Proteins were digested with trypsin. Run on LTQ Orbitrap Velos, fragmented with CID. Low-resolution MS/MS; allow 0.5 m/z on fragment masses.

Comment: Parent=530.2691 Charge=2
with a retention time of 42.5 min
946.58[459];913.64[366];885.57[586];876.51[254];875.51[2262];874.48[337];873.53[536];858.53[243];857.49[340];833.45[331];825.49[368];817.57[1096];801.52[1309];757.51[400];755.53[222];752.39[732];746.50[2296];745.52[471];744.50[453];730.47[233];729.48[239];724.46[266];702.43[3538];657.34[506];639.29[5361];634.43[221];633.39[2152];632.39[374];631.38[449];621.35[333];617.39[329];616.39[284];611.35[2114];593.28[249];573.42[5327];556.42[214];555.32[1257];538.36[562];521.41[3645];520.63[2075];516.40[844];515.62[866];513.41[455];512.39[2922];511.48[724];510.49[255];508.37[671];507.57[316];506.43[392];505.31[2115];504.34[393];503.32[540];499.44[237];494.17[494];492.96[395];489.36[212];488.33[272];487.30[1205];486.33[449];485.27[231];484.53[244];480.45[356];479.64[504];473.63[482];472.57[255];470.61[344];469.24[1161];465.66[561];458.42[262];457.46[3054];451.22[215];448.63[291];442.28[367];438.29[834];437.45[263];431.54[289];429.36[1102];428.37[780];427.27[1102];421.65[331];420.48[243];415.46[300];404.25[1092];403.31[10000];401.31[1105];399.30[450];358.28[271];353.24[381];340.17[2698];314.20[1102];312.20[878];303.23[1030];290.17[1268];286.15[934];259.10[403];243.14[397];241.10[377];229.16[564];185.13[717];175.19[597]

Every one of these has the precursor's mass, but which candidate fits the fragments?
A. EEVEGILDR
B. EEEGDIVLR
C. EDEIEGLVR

A, that is, EEVEGILDR. For the b and y ions, the match counts are 14 for A, 6 for B and 6 for C.

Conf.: confident
Matched peaks:
mz,ion
403.31,y(3)
639.29,b(6)-18
573.42,y(5)
521.41,p-18(2+)
702.43,y(6)
340.17,b(3)-18
801.52,y(7)
290.17,y(2)
555.32,y(5)-18
487.30,b(4)
469.24,b(4)-18
401.31,y(7)(2+)
404.25,y(3) 13C
516.40,y(4)
175.19,y(1)
885.57,b(8)
657.34,b(6)
259.10,b(2)
241.10,b(2)-18
488.33,b(4) 13C
358.28,b(3)